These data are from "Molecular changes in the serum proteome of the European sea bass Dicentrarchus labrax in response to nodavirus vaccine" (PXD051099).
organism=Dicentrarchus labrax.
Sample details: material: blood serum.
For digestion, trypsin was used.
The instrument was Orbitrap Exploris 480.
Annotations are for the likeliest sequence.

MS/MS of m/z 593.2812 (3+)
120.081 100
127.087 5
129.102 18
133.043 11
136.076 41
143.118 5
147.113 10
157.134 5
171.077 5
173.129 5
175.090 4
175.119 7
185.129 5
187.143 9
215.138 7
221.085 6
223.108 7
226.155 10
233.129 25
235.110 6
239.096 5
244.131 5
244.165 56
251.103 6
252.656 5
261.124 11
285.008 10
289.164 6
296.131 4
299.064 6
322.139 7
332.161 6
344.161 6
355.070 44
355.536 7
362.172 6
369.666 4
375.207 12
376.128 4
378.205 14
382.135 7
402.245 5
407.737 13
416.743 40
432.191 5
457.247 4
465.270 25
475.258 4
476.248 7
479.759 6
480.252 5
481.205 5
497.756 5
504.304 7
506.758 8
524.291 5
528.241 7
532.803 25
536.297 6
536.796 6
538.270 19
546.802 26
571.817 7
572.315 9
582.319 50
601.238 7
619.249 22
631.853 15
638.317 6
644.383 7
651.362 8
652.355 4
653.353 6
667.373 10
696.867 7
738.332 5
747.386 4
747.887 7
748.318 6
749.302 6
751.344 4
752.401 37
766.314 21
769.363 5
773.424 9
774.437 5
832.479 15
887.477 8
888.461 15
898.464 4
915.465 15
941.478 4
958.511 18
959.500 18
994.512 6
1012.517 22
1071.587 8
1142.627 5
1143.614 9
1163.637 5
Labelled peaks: {"147.113": "y1", "244.165": "y2", "375.207": "y3", "538.270": "y4", "651.362": "y5", "752.401": "y6", "915.465": "y7", "1012.517": "y8", "506.758": "y8++", "244.131": "b2", "619.249": "b5", "766.314": "b6", "432.191": "b7++", "129.102": "y1-H2O", "226.155": "y2-H2O", "261.124": "y4-NH3++", "994.512": "y8-H2O", "497.756": "y8-H2O++", "171.077": "b3-NH3++", "601.238": "b5-H2O", "748.318": "b6-H2O", "749.302": "b6-NH3", "344.161": "int PYT-H2O", "362.172": "int PYT", "376.128": "int NTC(cam)", "378.205": "int YTI", "475.258": "int PYTI", "638.317": "int PYTIY", "769.363": "int PYTIYM", "120.081": "immonium F", "133.043": "immonium C(cam)", "136.076": "immonium Y"}
Proposed peptide: DKNTC(cam)FPYTIYMPK [99%]
Formula: C81H120N18O23S2
Precursor error: +0.1 ppm
Backbone bonds with an ion: 10 of 13
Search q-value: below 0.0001
Measured neutral mass: 1776.822 Da
Order not fixed by the main ion series: D1-K2, N3-C5